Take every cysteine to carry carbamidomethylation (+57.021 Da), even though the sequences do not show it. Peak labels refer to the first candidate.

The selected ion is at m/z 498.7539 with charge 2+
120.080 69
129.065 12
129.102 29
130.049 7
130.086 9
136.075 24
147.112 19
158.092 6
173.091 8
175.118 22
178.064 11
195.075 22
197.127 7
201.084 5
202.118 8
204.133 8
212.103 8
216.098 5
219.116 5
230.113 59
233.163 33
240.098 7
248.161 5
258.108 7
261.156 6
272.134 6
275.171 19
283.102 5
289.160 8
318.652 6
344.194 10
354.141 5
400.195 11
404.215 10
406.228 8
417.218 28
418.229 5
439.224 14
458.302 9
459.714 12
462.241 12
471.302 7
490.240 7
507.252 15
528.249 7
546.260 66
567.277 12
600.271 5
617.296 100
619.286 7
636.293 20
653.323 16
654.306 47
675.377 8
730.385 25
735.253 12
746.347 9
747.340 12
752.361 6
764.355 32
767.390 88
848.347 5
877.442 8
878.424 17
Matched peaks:
y1-H2O 129.102
y1-NH3 130.086
Imm-Y 136.075
y1 147.112
a2 202.118
b2-H2O 212.103
b2 230.113
int EGA-H2O 240.098
int EGA 258.108
y3 275.171
y6-H2O++ 318.652
y4 404.215
y8-H2O++ 439.224
prec-NH3++ 490.240
y5 567.277
y6-H2O 636.293
y6 654.306
y7 767.390
y8-H2O 877.442
y8-NH3 878.424
First choice: TQLSYEGAK - confident
Modifications: none
Error: +0.9 ppm
Explained intensity: 38%
Cleavages seen: 6 of 8
Protein's organism: Caenorhabditis elegans
Precursor neutral mass: 995.493 Da
Residues whose order the peaks leave open: T1-Q2, G7-A8

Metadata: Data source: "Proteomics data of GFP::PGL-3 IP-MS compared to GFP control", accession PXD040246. Sample species: Caenorhabditis elegans. Sample conditions: material: embryos; treatment: heat stress (26 °C); extract: GFP-Trap immunoprecipitation. The digesting enzyme was trypsin. The mass spectrometer used was Orbitrap Exploris 480, with HCD as the fragmentation method.